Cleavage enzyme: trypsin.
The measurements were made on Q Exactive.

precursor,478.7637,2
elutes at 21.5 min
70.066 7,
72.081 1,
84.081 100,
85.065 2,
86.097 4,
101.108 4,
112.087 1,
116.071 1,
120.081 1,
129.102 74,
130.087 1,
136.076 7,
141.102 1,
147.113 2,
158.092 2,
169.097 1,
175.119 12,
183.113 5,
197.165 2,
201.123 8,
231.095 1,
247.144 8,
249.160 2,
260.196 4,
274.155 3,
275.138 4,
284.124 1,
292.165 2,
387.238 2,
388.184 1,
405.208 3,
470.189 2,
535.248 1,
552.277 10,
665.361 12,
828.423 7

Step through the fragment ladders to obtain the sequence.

The uncharged mass of the precursor at m/z 478.7637 (2+) is 955.513 Da.

y ladder from the C-terminus, baseline water + proton = 19.018:
y1 175.119: +156.101 = R
y3 405.208: +230.089 = perhaps E + T, or M + V (order unknown)
y4 552.277: +147.069 = F
y5 665.361: +113.084 = L/I
y6 828.423: +163.062 = Y
MH+ - last y ion: 128.10 = K

These singly charged ions give only part of the sequence: KYLF(230.089 Da)R. Leu and Ile weigh the same, so both are written L.

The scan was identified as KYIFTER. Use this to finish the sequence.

TE weighs 230.090, for the gap of 230.089.
Whole peptide: calculated 955.513 Da, measured 955.513.

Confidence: high
Assigned peaks: immonium K-NH3 = 84.081; immonium L/I = 86.097; a1 = 101.108; immonium R-NH3 = 112.087; immonium F = 120.081; immonium Y = 136.076; y1-NH3 = 158.092; y1 = 175.119; b2-H2O = 274.155; b2-NH3 = 275.138; b2 = 292.165; b3-H2O = 387.238; y3-NH3 = 388.184; y3 = 405.208; y4-NH3 = 535.248; y4 = 552.277; y5 = 665.361; y6 = 828.423